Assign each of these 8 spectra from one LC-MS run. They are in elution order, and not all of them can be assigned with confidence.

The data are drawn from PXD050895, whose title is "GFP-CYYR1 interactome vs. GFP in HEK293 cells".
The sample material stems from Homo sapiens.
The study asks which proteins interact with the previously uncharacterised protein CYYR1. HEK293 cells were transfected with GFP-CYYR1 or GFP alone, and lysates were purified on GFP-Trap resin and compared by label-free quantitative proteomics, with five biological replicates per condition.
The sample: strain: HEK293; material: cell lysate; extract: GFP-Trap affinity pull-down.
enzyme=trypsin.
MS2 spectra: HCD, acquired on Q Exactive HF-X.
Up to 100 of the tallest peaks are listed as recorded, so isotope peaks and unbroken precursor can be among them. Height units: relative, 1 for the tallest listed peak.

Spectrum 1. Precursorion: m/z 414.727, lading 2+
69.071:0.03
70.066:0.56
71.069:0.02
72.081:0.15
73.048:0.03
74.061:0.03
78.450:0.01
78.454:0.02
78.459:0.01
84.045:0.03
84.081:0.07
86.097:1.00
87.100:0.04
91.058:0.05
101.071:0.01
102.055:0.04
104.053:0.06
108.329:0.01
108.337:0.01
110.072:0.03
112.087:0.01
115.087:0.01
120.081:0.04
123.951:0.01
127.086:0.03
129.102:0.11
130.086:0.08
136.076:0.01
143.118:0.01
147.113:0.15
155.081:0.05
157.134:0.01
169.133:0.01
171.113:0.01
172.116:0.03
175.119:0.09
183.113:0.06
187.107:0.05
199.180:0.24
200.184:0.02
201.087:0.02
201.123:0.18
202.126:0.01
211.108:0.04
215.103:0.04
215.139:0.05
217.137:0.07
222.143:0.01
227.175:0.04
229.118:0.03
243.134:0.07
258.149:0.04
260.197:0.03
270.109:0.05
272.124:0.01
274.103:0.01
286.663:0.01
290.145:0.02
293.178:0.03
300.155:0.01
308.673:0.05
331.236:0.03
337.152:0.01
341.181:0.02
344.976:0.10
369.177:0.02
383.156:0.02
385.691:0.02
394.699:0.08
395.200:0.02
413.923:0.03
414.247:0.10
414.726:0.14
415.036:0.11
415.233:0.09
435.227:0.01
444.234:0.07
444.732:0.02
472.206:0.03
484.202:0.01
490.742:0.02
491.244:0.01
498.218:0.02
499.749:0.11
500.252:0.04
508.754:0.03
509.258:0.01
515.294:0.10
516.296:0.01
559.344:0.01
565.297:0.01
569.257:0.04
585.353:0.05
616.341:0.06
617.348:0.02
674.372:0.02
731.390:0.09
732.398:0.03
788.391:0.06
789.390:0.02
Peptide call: PGDVEAIK 95%
Mods: none
Calculated monoisotopic mass: 827.4389 Da
Bonds covered: 7 of 7
Protein: U2 small nuclear ribonucleoprotein A' (SNRPA1, P09661)
Location: 198-205
Matched peaks: {"147.113": "y1", "260.197": "y2", "331.236": "y3", "559.344": "y5", "674.372": "y6", "731.390": "y7", "155.081": "b2", "270.109": "b3", "369.177": "b4", "498.218": "b5", "569.257": "b6", "129.102": "y1-H2O", "130.086": "y1-NH3", "127.086": "a2", "341.181": "a4", "414.726": "parent²⁺", "187.107": "int DV-CO", "201.087": "int EA", "201.123": "int VE-CO", "211.108": "int VE-H2O", "215.103": "int DV", "229.118": "int VE", "272.124": "int GDV", "300.155": "int VEA", "70.066": "imm(P)", "72.081": "imm(V)", "84.045": "imm(E-H2O)", "84.081": "imm(K-NH3)", "86.097": "imm(L/I)", "102.055": "imm(E)", "71.069": "imm(P) iso1", "87.100": "imm(L/I) iso1", "202.126": "int VE-CO iso1", "732.398": "y7 iso1"}

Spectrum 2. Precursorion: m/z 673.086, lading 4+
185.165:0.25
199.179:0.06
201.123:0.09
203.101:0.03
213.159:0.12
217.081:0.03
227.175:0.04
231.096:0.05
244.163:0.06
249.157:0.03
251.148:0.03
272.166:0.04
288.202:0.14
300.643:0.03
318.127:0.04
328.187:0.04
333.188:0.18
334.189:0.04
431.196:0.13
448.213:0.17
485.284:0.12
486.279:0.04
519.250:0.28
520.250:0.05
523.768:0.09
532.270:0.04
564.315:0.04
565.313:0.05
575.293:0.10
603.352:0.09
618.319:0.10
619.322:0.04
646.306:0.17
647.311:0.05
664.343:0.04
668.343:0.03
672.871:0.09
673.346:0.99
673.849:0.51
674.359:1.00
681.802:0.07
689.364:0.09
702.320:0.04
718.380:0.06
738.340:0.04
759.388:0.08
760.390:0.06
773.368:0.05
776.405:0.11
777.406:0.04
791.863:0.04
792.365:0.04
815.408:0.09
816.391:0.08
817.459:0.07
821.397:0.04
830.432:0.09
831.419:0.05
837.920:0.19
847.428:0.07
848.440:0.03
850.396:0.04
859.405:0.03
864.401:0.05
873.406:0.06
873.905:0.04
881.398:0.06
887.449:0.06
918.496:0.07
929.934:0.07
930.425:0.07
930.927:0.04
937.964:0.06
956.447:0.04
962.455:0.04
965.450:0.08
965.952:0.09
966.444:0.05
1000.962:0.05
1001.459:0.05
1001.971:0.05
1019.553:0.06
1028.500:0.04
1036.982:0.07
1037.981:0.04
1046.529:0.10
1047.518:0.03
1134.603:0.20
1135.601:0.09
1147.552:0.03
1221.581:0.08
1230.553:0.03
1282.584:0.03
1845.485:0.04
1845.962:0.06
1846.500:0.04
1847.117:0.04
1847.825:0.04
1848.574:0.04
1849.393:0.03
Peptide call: LLRGYDQSAYDGKDYIALNEDLR picked at isotope +1 99%
Mods: none
Calculated monoisotopic mass: 2687.3191 Da
Bonds covered: 12 of 22
Protein: HLA class I histocompatibility antigen, C alpha chain (HLA-C, P10321)
Location: 133-155
Matched peaks: {"288.202": "y2", "532.270": "y4", "646.306": "y5", "759.388": "y6", "830.432": "y7", "1221.581": "y10", "821.397": "y21³⁺", "227.175": "b2", "603.352": "b5", "718.380": "b6", "1282.584": "b11", "791.863": "b14²⁺", "873.406": "b15²⁺", "929.934": "b16²⁺", "965.450": "b17²⁺", "575.293": "b10-H2O²⁺", "864.401": "b15-H2O²⁺", "956.447": "b17-H2O²⁺", "199.179": "a2", "668.343": "parent-H2O⁴⁺", "647.311": "y5 iso1", "760.390": "y6 iso1", "792.365": "b14²⁺ iso1", "873.905": "b15²⁺ iso1", "965.952": "b17²⁺ iso1"}

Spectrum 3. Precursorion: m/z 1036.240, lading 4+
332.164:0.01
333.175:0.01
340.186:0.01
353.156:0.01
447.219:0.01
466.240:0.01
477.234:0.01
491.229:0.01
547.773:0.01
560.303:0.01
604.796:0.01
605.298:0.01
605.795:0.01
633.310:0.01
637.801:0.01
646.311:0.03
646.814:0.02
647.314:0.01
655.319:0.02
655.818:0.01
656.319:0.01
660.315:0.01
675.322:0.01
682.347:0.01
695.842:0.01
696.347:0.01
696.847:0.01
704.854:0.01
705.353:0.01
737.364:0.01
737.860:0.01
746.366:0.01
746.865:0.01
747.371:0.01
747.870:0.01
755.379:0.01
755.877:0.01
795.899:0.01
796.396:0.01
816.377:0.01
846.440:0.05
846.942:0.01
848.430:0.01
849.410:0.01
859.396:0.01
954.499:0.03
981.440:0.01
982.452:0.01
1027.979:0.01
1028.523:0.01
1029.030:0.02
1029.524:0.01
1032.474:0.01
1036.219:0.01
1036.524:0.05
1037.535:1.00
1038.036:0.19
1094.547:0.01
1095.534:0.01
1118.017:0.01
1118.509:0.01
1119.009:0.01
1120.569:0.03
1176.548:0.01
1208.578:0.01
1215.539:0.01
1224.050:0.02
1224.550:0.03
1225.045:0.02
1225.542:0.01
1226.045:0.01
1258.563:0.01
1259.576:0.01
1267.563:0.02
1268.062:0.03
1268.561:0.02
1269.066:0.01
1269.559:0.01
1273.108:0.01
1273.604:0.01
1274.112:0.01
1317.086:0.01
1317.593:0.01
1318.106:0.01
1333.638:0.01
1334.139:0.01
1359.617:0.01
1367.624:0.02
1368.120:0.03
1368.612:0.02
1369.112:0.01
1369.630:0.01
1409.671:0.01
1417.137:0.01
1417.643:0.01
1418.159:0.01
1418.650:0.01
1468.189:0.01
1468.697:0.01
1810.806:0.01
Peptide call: TNHIGHTGYLNTVTVSPDGSLCASGGKD[-18.0106]GQAM[+15.9949]LWDLNEGK 15% or TNHIGHTGYLNTVTVSPDGSLCAS[-18.0106]GGKDGQAM[+15.9949]LWDLNEGK 10% or TNHIGHTGYLNTVTVSPDGS[-18.0106]LCASGGKDGQAM[+15.9949]LWDLNEGK 10%
Localization is not certain.
Matched peaks (top candidate): {"333.175": "y3", "447.219": "y4", "560.303": "y5", "675.322": "y6", "1118.017": "y22²⁺", "1224.050": "y24²⁺", "816.377": "y24³⁺", "1267.563": "y25²⁺", "1317.086": "y26²⁺", "1367.624": "y27²⁺", "1417.137": "y28²⁺", "353.156": "b3", "466.240": "b4", "660.315": "b6", "981.440": "b9", "491.229": "b9²⁺", "1094.547": "b10", "547.773": "b10²⁺", "1208.578": "b11", "604.796": "b11²⁺", "655.319": "b12²⁺", "704.854": "b13²⁺", "755.379": "b14²⁺", "848.430": "b16²⁺", "1215.539": "y24-NH3²⁺", "1258.563": "y25-H2O²⁺", "646.311": "b12-H2O²⁺", "695.842": "b13-H2O²⁺", "746.366": "b14-H2O²⁺", "746.865": "b14-NH3²⁺", "795.899": "b15-H2O²⁺", "332.164": "int AM[+15.9949]L", "605.298": "b11²⁺ iso1", "605.795": "b11²⁺ iso2", "646.814": "b12-H2O²⁺ iso1", "647.314": "b12-H2O²⁺ iso2", "655.818": "b12²⁺ iso1", "656.319": "b12²⁺ iso2", "696.347": "b13-H2O²⁺ iso1", "696.847": "b13-H2O²⁺ iso2", "705.353": "b13²⁺ iso1", "747.371": "b14-NH3²⁺ iso1", "747.870": "b14-NH3²⁺ iso2", "755.877": "b14²⁺ iso1", "796.396": "b15-H2O²⁺ iso1", "1118.509": "y22²⁺ iso1", "1119.009": "y22²⁺ iso2", "1224.550": "y24²⁺ iso1", "1225.045": "y24²⁺ iso2", "1225.542": "y24²⁺ iso3", "1268.062": "y25²⁺ iso1", "1268.561": "y25²⁺ iso2", "1269.066": "y25²⁺ iso3", "1317.593": "y26²⁺ iso1", "1318.106": "y26²⁺ iso2", "1368.120": "y27²⁺ iso1", "1368.612": "y27²⁺ iso2", "1369.112": "y27²⁺ iso3", "1417.643": "y28²⁺ iso1"}

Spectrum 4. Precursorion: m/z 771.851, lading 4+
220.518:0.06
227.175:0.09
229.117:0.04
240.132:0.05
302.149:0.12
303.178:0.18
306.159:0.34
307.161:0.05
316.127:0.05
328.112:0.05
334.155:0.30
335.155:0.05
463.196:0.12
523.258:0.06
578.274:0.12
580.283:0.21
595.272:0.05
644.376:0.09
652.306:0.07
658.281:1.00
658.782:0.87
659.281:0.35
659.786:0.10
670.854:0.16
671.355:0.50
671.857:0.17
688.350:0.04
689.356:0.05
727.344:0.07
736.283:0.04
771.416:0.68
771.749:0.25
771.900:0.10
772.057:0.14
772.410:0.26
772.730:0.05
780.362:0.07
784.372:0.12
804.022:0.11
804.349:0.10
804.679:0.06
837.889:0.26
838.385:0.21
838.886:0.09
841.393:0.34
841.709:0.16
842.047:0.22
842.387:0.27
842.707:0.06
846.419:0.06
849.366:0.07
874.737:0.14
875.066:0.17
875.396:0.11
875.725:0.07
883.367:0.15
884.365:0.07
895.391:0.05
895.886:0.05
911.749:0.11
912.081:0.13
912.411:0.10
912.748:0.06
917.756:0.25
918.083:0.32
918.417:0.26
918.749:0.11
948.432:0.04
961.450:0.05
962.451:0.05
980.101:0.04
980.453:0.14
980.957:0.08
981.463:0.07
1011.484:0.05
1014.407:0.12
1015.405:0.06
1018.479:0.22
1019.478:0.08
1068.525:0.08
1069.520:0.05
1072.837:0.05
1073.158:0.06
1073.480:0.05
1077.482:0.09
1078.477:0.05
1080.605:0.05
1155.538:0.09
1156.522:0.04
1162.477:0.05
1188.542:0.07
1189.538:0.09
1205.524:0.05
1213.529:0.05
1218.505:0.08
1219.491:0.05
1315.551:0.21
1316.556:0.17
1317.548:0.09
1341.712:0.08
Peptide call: FWEVIS[-18.0106]DEHGIDPTGTYHGDSDLQLDR 40% or FWEVISD[-18.0106]EHGIDPTGTYHGDSDLQLDR 25% or FWEVISDE[-18.0106]HGIDPTGTYHGDSDLQLDR 20%
Localization is not certain.
Protein: Tubulin beta chain (TUBB, P07437)
Location: 20-46
Matched peaks (top candidate): {"644.376": "y5", "846.419": "y7", "961.450": "y8", "1018.479": "y9", "1155.538": "y10", "578.274": "y10²⁺", "837.889": "y15²⁺", "895.391": "y16²⁺", "980.453": "y18²⁺", "1205.524": "y22²⁺", "804.022": "y22³⁺", "841.709": "y23³⁺", "874.737": "y24³⁺", "917.756": "y25³⁺", "334.155": "b2", "463.196": "b3", "780.362": "y14-H2O²⁺", "841.393": "b7-H2O", "306.159": "a2", "307.161": "a2 iso1", "335.155": "b2 iso1", "804.349": "y22³⁺ iso1", "804.679": "y22³⁺ iso2", "838.385": "y15²⁺ iso1", "838.886": "y15²⁺ iso2", "842.047": "y23³⁺ iso1", "842.387": "y23³⁺ iso2", "875.066": "y24³⁺ iso1", "875.396": "y24³⁺ iso2", "875.725": "y24³⁺ iso3", "895.886": "y16²⁺ iso1", "918.083": "y25³⁺ iso1", "918.417": "y25³⁺ iso2", "918.749": "y25³⁺ iso3", "962.451": "y8 iso1", "980.957": "y18²⁺ iso1", "981.463": "y18²⁺ iso2", "1019.478": "y9 iso1"}

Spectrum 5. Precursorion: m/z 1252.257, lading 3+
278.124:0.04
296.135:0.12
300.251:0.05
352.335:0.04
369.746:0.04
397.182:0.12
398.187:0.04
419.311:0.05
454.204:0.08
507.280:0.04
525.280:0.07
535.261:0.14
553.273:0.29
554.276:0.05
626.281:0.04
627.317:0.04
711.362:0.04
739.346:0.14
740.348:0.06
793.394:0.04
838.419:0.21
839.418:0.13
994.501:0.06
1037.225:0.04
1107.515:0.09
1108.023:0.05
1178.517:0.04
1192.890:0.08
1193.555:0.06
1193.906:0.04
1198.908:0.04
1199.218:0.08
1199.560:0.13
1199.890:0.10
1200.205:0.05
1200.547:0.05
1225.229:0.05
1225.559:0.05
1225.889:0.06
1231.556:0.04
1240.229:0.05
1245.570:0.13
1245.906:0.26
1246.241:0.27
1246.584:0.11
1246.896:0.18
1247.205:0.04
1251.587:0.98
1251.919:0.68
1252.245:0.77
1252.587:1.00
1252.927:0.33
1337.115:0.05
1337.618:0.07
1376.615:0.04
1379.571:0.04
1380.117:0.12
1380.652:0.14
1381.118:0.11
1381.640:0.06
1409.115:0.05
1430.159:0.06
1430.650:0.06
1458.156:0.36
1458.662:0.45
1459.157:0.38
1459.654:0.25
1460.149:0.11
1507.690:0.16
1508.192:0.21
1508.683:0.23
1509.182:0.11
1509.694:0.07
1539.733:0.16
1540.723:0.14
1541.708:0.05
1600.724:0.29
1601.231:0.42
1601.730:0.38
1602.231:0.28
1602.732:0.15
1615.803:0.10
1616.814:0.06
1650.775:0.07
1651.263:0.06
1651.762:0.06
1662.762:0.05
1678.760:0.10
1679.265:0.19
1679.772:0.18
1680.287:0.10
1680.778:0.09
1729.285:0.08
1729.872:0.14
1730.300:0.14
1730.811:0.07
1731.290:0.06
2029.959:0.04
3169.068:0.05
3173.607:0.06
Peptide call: GTHTGVWVGVSGSETSEALSRDPETLVGYSMVGCQR picked at isotope +2 90%
Mods: none
Calculated monoisotopic mass: 3751.7570 Da
Bonds covered: 8 of 35
Protein: Fatty acid synthase (FASN, P49327)
Location: 102-137
Matched peaks: {"1539.733": "y14", "1380.117": "y26²⁺", "1458.156": "y28²⁺", "1507.690": "y29²⁺", "1600.724": "y30²⁺", "1678.760": "y32²⁺", "1729.285": "y33²⁺", "296.135": "b3", "397.182": "b4", "454.204": "b5", "553.273": "b6", "739.346": "b7", "838.419": "b8", "994.501": "b10", "1107.515": "b22²⁺", "278.124": "b3-H2O", "535.261": "b6-H2O", "1245.570": "parent-H2O³⁺", "1251.587": "parent³⁺", "398.187": "b4 iso1", "554.276": "b6 iso1", "740.348": "b7 iso1", "839.418": "b8 iso1", "1108.023": "b22²⁺ iso1", "1245.906": "parent-H2O³⁺ iso1", "1246.241": "parent-H2O³⁺ iso2", "1246.584": "parent-H2O³⁺ iso3", "1251.919": "parent³⁺ iso1", "1252.245": "parent³⁺ iso2", "1252.587": "parent³⁺ iso3", "1458.662": "y28²⁺ iso1", "1459.157": "y28²⁺ iso2", "1459.654": "y28²⁺ iso3", "1508.192": "y29²⁺ iso1", "1508.683": "y29²⁺ iso2", "1509.182": "y29²⁺ iso3", "1601.231": "y30²⁺ iso1", "1601.730": "y30²⁺ iso2", "1602.231": "y30²⁺ iso3", "1679.265": "y32²⁺ iso1", "1679.772": "y32²⁺ iso2", "1680.287": "y32²⁺ iso3"}

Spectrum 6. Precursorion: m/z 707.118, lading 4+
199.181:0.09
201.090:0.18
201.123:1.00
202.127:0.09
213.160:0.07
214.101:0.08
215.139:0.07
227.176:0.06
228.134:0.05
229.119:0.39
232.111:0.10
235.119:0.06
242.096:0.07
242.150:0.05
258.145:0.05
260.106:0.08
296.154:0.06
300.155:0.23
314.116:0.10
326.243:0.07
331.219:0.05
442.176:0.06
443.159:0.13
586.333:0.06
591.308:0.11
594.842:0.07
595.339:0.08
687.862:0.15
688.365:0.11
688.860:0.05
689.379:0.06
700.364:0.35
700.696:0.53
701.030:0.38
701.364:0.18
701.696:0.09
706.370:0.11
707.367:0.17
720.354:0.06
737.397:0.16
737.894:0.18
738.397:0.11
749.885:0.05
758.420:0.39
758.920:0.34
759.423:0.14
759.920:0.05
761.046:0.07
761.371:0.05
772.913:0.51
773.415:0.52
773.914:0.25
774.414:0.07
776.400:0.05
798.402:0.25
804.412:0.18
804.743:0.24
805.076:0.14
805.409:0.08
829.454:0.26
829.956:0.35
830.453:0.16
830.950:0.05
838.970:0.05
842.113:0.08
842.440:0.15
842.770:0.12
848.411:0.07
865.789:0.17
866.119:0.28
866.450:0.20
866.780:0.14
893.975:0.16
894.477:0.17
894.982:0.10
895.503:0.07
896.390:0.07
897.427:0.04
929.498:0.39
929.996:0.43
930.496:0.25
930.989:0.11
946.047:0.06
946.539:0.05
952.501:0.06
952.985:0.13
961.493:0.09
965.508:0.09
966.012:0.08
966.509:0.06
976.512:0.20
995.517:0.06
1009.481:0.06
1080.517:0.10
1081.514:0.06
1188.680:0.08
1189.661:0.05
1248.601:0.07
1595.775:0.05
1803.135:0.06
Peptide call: DLAILQCHGELDPMVPVRFGALTAEK picked at isotope +2 90%
Mods: none
Calculated monoisotopic mass: 2822.4459 Da
Bonds covered: 8 of 25
Protein: Acyl-protein thioesterase 2 (LYPLA2, O95372)
Location: 165-190
Matched peaks: {"689.379": "y7", "1188.680": "y11", "594.842": "y11²⁺", "758.420": "y14²⁺", "965.508": "y18²⁺", "804.412": "y22³⁺", "842.113": "y23³⁺", "865.789": "y24³⁺", "229.119": "b2", "300.155": "b3", "1080.517": "b10", "258.145": "y2-H2O", "586.333": "y11-NH3²⁺", "201.123": "a2", "242.150": "int GAL", "202.127": "a2 iso1", "595.339": "y11²⁺ iso1", "758.920": "y14²⁺ iso1", "759.423": "y14²⁺ iso2", "759.920": "y14²⁺ iso3", "804.743": "y22³⁺ iso1", "805.076": "y22³⁺ iso2", "805.409": "y22³⁺ iso3", "842.440": "y23³⁺ iso1", "842.770": "y23³⁺ iso2", "866.119": "y24³⁺ iso1", "866.450": "y24³⁺ iso2", "866.780": "y24³⁺ iso3", "966.012": "y18²⁺ iso1", "966.509": "y18²⁺ iso2", "1081.514": "b10 iso1"}

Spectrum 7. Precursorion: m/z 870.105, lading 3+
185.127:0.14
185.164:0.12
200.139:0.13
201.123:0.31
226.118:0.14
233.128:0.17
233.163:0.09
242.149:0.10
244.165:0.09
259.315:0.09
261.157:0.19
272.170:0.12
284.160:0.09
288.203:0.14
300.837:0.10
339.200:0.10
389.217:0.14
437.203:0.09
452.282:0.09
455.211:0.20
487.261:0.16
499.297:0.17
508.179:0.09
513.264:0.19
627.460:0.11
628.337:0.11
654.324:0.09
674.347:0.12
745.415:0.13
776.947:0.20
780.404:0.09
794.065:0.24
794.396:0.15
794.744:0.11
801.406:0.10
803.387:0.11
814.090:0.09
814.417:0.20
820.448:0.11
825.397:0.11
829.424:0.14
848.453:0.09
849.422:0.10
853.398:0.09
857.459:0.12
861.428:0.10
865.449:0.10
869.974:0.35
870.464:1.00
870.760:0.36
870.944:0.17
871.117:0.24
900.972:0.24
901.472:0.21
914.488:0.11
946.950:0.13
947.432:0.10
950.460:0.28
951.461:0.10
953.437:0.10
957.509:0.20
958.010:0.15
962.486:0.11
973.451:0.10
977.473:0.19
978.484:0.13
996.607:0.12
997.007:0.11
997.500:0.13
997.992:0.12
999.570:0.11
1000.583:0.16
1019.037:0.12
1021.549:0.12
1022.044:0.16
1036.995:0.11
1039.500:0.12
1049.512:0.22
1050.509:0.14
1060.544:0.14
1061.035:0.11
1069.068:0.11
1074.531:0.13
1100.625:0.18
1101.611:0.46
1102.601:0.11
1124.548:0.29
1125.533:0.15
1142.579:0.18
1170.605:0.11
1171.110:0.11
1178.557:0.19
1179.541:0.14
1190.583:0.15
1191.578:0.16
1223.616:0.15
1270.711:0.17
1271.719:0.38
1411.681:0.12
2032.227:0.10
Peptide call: N[+0.9840]LPYKVTQDELKEVFEDAAEIR 85%
Mods: deamidation on N1
Calculated monoisotopic mass: 2607.3068 Da
Bonds covered: 9 of 21
Protein: Nucleolin (NCL, P19338)
Location: 399-420
Matched peaks: {"288.203": "y2", "674.347": "y6", "803.387": "y7", "950.460": "y8", "1049.512": "y9", "1178.557": "y10", "946.950": "y16²⁺", "1190.583": "y20²⁺", "794.065": "y20³⁺", "1060.544": "b9", "780.404": "b13²⁺", "201.123": "a2", "794.396": "y20³⁺ iso1", "951.461": "y8 iso1", "1050.509": "y9 iso1"}

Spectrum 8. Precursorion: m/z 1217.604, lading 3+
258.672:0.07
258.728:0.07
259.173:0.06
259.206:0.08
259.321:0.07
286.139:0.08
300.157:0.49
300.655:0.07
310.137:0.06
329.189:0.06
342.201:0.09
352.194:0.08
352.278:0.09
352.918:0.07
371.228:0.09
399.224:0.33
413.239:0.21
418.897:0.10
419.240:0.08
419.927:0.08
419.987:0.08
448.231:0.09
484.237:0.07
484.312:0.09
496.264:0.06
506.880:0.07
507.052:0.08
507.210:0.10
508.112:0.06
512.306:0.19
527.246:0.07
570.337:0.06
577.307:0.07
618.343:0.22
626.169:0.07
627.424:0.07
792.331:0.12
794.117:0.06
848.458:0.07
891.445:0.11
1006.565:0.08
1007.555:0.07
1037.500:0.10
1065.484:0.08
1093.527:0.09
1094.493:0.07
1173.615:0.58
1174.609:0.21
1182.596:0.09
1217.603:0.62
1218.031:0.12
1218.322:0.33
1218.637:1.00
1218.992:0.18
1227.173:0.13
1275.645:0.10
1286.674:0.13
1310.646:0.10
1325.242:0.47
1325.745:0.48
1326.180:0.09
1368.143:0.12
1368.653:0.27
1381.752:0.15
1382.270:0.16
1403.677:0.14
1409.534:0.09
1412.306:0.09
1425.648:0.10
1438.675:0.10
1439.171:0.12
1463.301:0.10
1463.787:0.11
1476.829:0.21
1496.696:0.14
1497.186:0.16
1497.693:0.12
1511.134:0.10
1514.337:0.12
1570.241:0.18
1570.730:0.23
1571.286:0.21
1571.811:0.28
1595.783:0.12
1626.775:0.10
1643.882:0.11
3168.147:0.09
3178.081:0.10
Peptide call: VAEVLFDAADANAIEEVNLAYEN[+0.9840]VKEVDGLDVSK 70% or VAEVLFDAADANAIEEVN[+0.9840]LAYENVKEVDGLDVSK 5%
Localization is not certain.
Matched peaks (top candidate): {"448.231": "y4", "618.343": "y6", "1595.783": "y14", "1182.596": "y21²⁺", "1310.646": "y24²⁺", "1368.143": "y25²⁺", "1403.677": "y26²⁺", "1496.696": "y28²⁺", "1570.241": "y29²⁺", "1626.775": "y30²⁺", "300.157": "b3", "399.224": "b4", "512.306": "b5", "371.228": "a4", "484.312": "a5", "1217.603": "parent³⁺", "286.139": "int DGL", "342.201": "int EVL", "413.239": "int AEVL", "507.210": "int YEN[+0.9840]V", "1368.653": "y25²⁺ iso1", "1497.186": "y28²⁺ iso1", "1497.693": "y28²⁺ iso2", "1570.730": "y29²⁺ iso1"}